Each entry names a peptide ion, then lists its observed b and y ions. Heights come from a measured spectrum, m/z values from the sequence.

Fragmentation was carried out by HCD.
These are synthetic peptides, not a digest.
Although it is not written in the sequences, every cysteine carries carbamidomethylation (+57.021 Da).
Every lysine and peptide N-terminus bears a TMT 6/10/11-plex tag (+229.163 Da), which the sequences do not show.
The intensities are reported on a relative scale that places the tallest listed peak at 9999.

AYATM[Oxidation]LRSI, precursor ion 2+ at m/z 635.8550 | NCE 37
1052.576|1612 (b7)
783.391|968 (b5)
636.355|9999 (b4)
635.354|645 (y5)
570.308|323 (b8++)
535.308|1612 (b3)
526.792|645 (b7++)
488.319|645 (y4)
464.271|1290 (b2)
375.235|323 (y3)
301.207|2258 (b1)
219.134|968 (y2)

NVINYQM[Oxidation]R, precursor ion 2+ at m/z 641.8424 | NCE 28
1108.566|500 (b7)
961.530|4699 (b6)
939.472|600 (y7)
840.403|900 (y6)
833.472|5497 (b5)
727.319|600 (y5)
670.409|9999 (b4)
613.276|300 (y4)
556.366|6401 (b3)
450.213|200 (y3)
443.282|7997 (b2)
344.213|6801 (b1)
175.119|5698 (y1)

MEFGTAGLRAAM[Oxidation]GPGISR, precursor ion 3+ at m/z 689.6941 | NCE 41
1192.635|400 (b9)
1036.533|1000 (b8)
875.440|500 (y9)
866.428|1600 (b6)
846.924|500 (b15++)
795.391|1999 (b5)
769.886|600 (b13++)
733.366|200 (y7)
694.343|2199 (b4)
667.858|900 (b11++)
637.322|1500 (b3)
632.339|300 (b10++)
596.821|1600 (b9++)
586.331|4599 (y6)
529.309|1999 (y5)
490.253|4699 (b2)
432.257|600 (y4)
361.211|2199 (b1)
265.158|400 (y5++)
262.151|1500 (y2)
175.119|9999 (y1)

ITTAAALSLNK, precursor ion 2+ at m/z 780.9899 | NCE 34
1218.725|6899 (y10)
1185.704|1200 (b10)
1117.678|3000 (y9)
1016.630|2900 (y8)
958.577|2800 (b8)
945.593|3999 (y7)
874.556|5000 (y6)
871.545|5000 (b7)
803.519|4199 (y5)
758.461|8598 (b6)
690.435|7099 (y4)
687.424|6098 (b5)
616.387|5200 (b4)
603.403|2800 (y3)
545.350|3798 (b3)
490.319|5297 (y2)
444.302|3401 (b2)
376.276|4799 (y1)
343.254|9999 (b1)

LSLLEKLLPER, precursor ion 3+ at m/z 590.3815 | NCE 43
1426.883|100 (y10)
1226.767|200 (y8)
1113.683|200 (y7)
984.640|300 (y6)
798.013|1400 (b10++)
785.497|1400 (b5)
713.945|2400 (y10++)
684.965|2800 (b8++)
670.429|600 (y9++)
656.454|1500 (b4)
628.423|5200 (b7++)
627.382|900 (y5)
613.887|800 (y8++)
571.881|6801 (b6++)
557.345|400 (y7++)
543.370|2400 (b3)
514.298|1200 (y4)
492.824|1500 (y6++)
430.286|2300 (b2)
401.214|3601 (y3)
343.254|2500 (b1)
304.162|300 (y2)
175.119|9999 (y1)

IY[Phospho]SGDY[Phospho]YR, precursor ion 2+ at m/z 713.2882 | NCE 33
1251.457|300 (b7)
1088.394|500 (b6)
1083.322|400 (y7)
845.364|1700 (b5)
840.292|300 (y6)
753.260|300 (y5)
730.337|200 (b4)
696.239|100 (y4)
673.316|9999 (b3)
586.284|400 (b2)
581.212|1800 (y3)
343.254|900 (b1)
338.182|400 (y2)
175.119|1400 (y1)

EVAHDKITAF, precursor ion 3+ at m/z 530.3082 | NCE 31
1060.599|227 (y7)
923.540|2953 (y6)
808.513|1817 (y5)
781.404|1136 (b5)
712.419|1363 (b9++)
676.901|1817 (b8++)
666.377|454 (b4)
626.377|3635 (b7++)
569.835|5681 (b6++)
529.318|9999 (b3)
458.281|1817 (b2)
391.206|7950 (b5++)
359.213|909 (b1)
338.171|227 (y3)
333.692|3407 (b4++)
237.123|681 (y2)
166.086|1591 (y1)

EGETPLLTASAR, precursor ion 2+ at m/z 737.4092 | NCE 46
1299.699|500 (b11)
1115.605|200 (y11)
1070.593|200 (b8)
969.545|300 (b7)
929.541|400 (y9)
856.461|2600 (b6)
743.377|600 (b5)
731.441|300 (y7)
646.325|8900 (b4)
545.277|7402 (b3)
505.273|1000 (y5)
416.234|2600 (b2)
404.225|1400 (y4)
366.224|200 (y7++)
359.213|3899 (b1)
333.188|1000 (y3)
246.156|1600 (y2)
175.119|9999 (y1)